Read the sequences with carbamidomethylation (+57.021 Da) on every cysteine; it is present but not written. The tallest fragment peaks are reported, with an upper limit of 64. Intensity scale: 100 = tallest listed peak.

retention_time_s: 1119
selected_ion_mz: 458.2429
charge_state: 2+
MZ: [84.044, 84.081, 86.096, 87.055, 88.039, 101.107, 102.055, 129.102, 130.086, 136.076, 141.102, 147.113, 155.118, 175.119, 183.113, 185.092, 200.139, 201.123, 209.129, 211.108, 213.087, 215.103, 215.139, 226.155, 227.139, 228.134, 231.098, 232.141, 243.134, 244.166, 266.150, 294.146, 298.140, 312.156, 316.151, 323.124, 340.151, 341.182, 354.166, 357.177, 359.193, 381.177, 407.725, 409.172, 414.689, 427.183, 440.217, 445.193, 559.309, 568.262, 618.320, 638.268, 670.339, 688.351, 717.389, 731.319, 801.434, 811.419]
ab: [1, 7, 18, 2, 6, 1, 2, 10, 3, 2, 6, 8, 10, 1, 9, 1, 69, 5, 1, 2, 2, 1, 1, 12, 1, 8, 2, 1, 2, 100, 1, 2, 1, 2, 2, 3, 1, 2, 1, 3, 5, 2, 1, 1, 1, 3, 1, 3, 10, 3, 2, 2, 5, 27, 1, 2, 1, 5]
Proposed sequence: NIETVDPK
Posterior probability: 0.99
Elemental formula: C39H66N10O15; Intensity explained: 86%; Cleavages seen: 6 of 7; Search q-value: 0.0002; Protein: Cytochrome P450 monooxygenase 28 (KIW84_010534, A0A9D4YPN0); Location: 165-172; Neutral mass: 914.471 Da; Residues whose order the peaks leave open: T4-V5
Labelled peaks: 84.044 is imm E-H2O, 84.081 is imm K-NH3, 86.096 is imm L/I, 87.055 is a1, 88.039 is imm D, 101.107 is imm K, 102.055 is imm E, 129.102 is y1-H2O, 130.086 is y1-NH3, 147.113 is y1, 183.113 is TV-H2O internal, 185.092 is DP-CO internal, 200.139 is a2, 201.123 is TV internal, 211.108 is b2-NH3, 213.087 is DP internal, 215.103 is VD internal, 215.139 is IE-CO internal, 226.155 is y2-H2O, 227.139 is y2-NH3, 228.134 is b2, 231.098 is ET internal, 243.134 is IE internal, 244.166 is y2, 298.140 is TVD-H2O internal, 312.156 is VDP internal, 316.151 is TVD internal, 340.151 is b3-NH3, 341.182 is y3-H2O, 357.177 is b3, 359.193 is y3, 440.217 is b4-H2O, 445.193 is ETVD internal, 559.309 is y5, 670.339 is y6-H2O, 688.351 is y6, 801.434 is y7

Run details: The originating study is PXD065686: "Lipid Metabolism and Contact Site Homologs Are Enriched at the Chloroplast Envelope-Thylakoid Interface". Species: Lathyrus oleraceus. Recorded for this sample: material: chloroplast membrane fraction; extract: sucrose gradient membrane fraction, in-gel tryptic digest. Enzyme: trypsin. The instrument in this experiment was Orbitrap Eclipse.